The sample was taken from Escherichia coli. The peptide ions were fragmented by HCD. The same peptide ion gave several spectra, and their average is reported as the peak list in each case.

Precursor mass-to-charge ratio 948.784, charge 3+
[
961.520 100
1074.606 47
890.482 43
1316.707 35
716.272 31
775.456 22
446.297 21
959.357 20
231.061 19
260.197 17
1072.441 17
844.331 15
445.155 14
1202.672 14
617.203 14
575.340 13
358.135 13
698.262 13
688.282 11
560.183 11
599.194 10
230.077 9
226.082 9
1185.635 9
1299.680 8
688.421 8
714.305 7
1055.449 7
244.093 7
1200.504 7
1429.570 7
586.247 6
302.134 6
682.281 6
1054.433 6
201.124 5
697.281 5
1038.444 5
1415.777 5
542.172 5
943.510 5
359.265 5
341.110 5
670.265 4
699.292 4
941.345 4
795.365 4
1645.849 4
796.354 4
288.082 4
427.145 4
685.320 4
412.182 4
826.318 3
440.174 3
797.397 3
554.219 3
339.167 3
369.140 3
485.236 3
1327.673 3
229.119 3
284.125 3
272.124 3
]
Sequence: N(deam)DVDDGVQDIQNDVNQLADSLESVLK 0.99
Chemical formula: C117H190N32O50
Share of listed intensity explained: 86%
Cleavages seen: 21 of 25
Taxon: Escherichia coli
Order taken from the database: N1-D2, V3-D4, N12-D13, L25-K26
Assignments: y2 at 260.20, y3 at 359.27, y4 at 446.30, y5 at 575.34, y6 at 688.42, y7 at 775.46, y8 at 890.48, y9 at 961.52, y10 at 1074.61, y11 at 1202.67, y12 at 1316.71, y13 at 1415.78, b2 at 231.06, b4 at 445.16, b5 at 560.18, b6 at 617.20, b7 at 716.27, b8 at 844.33, b9 at 959.36, b10 at 1072.44, b11 at 1200.50, b13 at 1429.57, y11-NH3 at 1185.64, y12-NH3 at 1299.68, b4-H2O at 427.15, b5-H2O at 542.17, b6-H2O at 599.19, b7-H2O at 698.26, b8-H2O at 826.32, b9-H2O at 941.35, b10-H2O at 1054.43, a3 at 302.13, a7 at 688.28, internal-SL at 201.12, internal-DI at 229.12, internal-ND at 230.08, internal-QD at 244.09, internal-DGV at 272.12, internal-DDG at 288.08, internal-QND at 358.14, internal-QDIQ at 485.24, b10-H2O M+1 at 1055.45